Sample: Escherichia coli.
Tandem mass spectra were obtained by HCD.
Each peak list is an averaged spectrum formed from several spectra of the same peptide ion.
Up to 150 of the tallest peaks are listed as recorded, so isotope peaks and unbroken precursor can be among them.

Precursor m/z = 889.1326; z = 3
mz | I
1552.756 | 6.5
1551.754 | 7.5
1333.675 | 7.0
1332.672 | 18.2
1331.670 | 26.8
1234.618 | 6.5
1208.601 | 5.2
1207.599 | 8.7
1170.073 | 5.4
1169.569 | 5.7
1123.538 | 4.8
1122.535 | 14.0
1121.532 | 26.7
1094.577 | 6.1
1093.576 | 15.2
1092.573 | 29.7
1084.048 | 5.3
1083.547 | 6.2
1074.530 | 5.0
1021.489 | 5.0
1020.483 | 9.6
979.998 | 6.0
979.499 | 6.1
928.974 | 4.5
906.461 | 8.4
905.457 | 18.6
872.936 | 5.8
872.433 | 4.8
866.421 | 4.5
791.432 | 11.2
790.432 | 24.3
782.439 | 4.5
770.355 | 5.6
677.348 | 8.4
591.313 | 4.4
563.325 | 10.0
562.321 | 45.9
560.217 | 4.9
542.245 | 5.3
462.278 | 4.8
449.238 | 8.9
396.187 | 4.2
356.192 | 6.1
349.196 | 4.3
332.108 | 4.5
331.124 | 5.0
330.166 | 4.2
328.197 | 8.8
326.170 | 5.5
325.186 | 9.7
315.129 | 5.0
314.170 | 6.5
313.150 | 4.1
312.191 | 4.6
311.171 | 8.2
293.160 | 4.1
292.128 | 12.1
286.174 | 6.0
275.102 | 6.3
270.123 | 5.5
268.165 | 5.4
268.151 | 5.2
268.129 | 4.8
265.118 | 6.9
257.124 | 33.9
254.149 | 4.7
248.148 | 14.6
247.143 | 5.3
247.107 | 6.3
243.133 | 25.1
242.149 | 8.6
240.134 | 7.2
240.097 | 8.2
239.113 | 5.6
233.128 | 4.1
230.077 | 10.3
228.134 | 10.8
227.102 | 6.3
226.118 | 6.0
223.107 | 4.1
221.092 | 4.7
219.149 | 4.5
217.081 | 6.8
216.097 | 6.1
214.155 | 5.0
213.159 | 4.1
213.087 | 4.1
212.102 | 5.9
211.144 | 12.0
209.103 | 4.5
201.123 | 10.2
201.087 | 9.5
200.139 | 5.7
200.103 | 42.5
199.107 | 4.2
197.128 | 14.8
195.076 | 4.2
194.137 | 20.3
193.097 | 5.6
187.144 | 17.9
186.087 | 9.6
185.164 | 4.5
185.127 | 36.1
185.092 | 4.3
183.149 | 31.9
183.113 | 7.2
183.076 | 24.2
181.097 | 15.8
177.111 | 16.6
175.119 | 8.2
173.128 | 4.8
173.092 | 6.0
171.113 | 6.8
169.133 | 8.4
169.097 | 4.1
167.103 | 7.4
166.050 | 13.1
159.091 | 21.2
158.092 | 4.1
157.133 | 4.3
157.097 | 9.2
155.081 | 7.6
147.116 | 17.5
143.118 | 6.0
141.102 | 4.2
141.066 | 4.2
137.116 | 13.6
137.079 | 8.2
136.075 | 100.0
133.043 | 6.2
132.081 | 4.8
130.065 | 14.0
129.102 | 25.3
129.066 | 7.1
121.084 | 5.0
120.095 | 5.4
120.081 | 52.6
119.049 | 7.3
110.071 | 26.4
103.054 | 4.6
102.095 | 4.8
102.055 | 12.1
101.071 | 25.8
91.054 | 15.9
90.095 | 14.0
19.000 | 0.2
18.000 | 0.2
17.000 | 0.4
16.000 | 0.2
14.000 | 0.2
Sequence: AQGVQLTAK[Carbamidomethyl]LGYPITDDLDIYTR[Carbamidomethyl], 0.30 / AQGVQLTAKLGYPITD[Carbamidomethyl]DLDIYTR[Carbamidomethyl], 0.10 / AQGVQLTAKLGYPITDD[Carbamidomethyl]LDIYTR[Carbamidomethyl], 0.10 / AQGVQLTAKLGYPITDDLD[Carbamidomethyl]IYTR[Carbamidomethyl], 0.10 / something else, 0.40
Explained peaks (top candidate):
136.08 → imm(Y)
200.10 → b2
257.12 → b3
101.07 → imm(Q)
183.08 → b2-NH3
1020.48 → b19-NH3^2+
328.20 → a4
137.08 → imm(Y) isotope
240.10 → b3-NH3
167.10 → y2^2+
356.19 → b4
239.11 → b3-H2O
591.31 → y4-H2O
158.09 → y2-H2O^2+